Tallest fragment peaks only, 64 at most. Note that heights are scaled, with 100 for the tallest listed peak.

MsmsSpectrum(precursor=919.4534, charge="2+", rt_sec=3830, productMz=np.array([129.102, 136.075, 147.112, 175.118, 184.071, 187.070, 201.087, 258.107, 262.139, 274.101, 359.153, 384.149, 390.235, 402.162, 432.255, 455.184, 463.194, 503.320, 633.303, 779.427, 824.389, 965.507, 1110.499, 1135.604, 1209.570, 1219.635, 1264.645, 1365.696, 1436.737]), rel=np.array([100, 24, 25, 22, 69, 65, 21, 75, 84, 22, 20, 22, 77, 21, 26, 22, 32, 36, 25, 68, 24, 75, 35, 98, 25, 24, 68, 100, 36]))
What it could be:
* GSGEAATEGLWFEIKDK - 99%
Modified residues: none
Precursor mass error: +1.6 ppm
Backbone bonds with an ion: 10 of 16
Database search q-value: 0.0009
Matched peaks: 129.102 (y1-H2O); 147.112 (y1); 184.071 (b3-H2O); 187.070 (int. GE); 201.087 (int. EA); 258.107 (int. GEA); 262.139 (y2); 274.101 (int. SGE); 359.153 (int. ATEG); 384.149 (b5-H2O); 390.235 (y3); 402.162 (b5); 455.184 (b6-H2O); 463.194 (int. WFE); 503.320 (y4); 779.427 (y6); 965.507 (y7); 1135.604 (y9); 1264.645 (y10); 1365.696 (y11); 1436.737 (y12)

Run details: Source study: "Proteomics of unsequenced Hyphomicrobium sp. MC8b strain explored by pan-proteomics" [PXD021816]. Species of origin: Hyphomicrobium sp. MC8b. Experimental condition: strain: MC8b; material: cells; medium: mineral minimal medium; time: exponential phase; genome: PRJEB40967. The sample was digested using trypsin. Analysis was carried out on Q Exactive HF.